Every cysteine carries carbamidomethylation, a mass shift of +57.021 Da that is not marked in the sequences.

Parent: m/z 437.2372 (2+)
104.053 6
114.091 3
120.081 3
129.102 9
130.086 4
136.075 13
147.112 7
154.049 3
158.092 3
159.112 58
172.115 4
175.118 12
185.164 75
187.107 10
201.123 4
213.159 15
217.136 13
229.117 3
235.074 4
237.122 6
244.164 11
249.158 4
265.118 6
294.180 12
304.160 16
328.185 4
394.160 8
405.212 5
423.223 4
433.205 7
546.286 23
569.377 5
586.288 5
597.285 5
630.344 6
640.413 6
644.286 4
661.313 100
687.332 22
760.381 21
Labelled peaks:
mz,ion
175.118,y1 +R
304.160,y2 +E
433.205,y3 +E
546.286,y4 +L
661.313,y5 +D
760.381,y6 +V
213.159,b2 +LV
328.185,b3 +D
158.092,y1-NH3
644.286,y5-NH3
185.164,a2
201.123,internal DL-CO
229.117,internal DL
Match: LVDLEER, almost certain
Theoretical neutral mass: 872.4603 Da | Precursor mass error: -0.6 ppm | Intensity explained: 54% | Cleavages seen: 6 of 6 | Species: Marchantia polymorpha | Order not fixed by the main ion series: none

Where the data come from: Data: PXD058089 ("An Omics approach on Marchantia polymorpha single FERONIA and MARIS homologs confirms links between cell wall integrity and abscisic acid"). The sample was sourced from Marchantia polymorpha. The sample: run type: fraction series; material: thallus with rhizoids; pooled conditions: Tak-1, Tak-2, Mpfer-1, Mpmri-1; extract: strong cation exchange fractionation; fraction: SCX fraction 6. Digestion of the proteins employed trypsin. Fragmentation: HCD; instrument: Q Exactive Plus.